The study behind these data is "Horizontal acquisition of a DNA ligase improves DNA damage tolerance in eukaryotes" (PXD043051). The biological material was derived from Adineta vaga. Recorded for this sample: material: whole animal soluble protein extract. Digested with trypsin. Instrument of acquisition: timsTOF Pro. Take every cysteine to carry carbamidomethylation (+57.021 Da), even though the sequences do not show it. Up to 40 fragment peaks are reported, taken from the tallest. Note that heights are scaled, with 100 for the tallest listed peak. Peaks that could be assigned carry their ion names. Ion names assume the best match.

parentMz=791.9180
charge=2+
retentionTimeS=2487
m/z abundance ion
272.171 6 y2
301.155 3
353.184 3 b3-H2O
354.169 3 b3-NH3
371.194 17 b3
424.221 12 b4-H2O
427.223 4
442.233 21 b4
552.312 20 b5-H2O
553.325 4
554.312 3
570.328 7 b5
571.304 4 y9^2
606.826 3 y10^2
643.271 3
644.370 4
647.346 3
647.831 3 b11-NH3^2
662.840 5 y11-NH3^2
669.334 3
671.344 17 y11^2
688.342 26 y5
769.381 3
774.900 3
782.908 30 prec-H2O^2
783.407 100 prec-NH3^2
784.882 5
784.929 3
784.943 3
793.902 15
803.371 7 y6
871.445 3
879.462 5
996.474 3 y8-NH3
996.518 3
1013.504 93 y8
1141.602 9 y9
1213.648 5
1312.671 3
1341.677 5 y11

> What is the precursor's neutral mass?
The expression (m/z − 1.00728) × 2 evaluates to 1581.821 Da.

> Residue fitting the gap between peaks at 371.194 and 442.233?
The interval measures 71.039 and matches alanine (A), residue mass 71.037.

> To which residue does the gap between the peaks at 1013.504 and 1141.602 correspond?
That is a gap of 128.098, so it matches lysine (K) (residue mass 128.095).

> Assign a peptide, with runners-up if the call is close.
- QLEAKPIDTWEPR	very high

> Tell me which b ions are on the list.
b3, b4 and b5.

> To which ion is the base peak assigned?
m/z 783.407 = prec-NH3^2; the whole peptide after loss of ammonia.

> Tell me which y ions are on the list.
y2, y5, y6, y8, y9, y10 and y11.